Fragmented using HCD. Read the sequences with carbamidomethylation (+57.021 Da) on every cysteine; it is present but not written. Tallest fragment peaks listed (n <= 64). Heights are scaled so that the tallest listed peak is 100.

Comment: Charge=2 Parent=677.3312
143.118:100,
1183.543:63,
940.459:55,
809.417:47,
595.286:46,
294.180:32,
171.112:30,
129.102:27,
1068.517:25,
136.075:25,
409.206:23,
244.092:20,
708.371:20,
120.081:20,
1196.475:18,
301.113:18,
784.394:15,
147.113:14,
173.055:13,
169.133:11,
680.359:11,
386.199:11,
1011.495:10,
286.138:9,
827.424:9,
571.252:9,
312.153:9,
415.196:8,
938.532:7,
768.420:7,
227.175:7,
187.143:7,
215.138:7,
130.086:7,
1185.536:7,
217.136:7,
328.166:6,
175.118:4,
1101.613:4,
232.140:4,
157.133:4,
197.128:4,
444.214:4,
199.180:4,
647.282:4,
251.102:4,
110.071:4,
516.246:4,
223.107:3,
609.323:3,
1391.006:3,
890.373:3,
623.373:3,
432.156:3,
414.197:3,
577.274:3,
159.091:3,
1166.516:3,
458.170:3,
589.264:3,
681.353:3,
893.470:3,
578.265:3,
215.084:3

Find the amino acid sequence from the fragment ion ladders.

The precursor sits at m/z 677.3312 with charge 2+, so the neutral mass is 1352.648 Da.

Start at 19.018 (water plus a proton) and follow the y series from the C-terminus:
y1 147.113: +128.095 = K
y2 294.180: +147.067 = F
y3 409.206: +115.026 = D
y4 595.286: +186.080 = W
y5 708.371: +113.085 = L/I
y6 809.417: +101.046 = T
y7 940.459: +131.042 = M
y8 1011.495: +71.036 = A
y9 1068.517: +57.022 = G
y10 1183.543: +115.026 = D
Beyond the last y ion, up to the whole peptide (MH+): 170.11 = possibly A + V, or G + L/I (order not shown)

b series | from N-terminus | start H+ (1.007):
b2 171.112: +170.105 = possibly A + V, or G + L/I (order not shown)
b3 286.138: +115.026 = D
b 414.197: +128.059 = possibly Q, or A + G (order not shown)

Combined: [gap 170.105]DGAMTLWDFK. These steps give only the mass of each gap. L is written for L/I.

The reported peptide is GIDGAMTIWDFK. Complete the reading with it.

170.105: GI, 170.106 by calculation
Its calculated mass is 1352.643 Da, and the precursor gives 1352.648.

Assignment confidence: 0.90
What each peak is:
* 147.113 = y1
* 294.180 = y2
* 409.206 = y3
* 595.286 = y4
* 708.371 = y5
* 809.417 = y6
* 940.459 = y7
* 1011.495 = y8
* 1068.517 = y9
* 1183.543 = y10
* 171.112 = b2
* 286.138 = b3
* 414.197 = b5
* 129.102 = y1-H2O
* 130.086 = y1-NH3
* 577.274 = y4-H2O
* 578.265 = y4-NH3
* 1166.516 = y10-NH3
* 143.118 = a2
* 386.199 = a5
* 173.055 = int(DG)
* 187.143 = int(TI-CO)
* 197.128 = int(TI-H2O)
* 215.138 = int(TI)
* 244.092 = int(DGA)
* 415.196 = int(IWD)
* 516.246 = int(TIWD)
* 120.081 = immonium F
* 159.091 = immonium W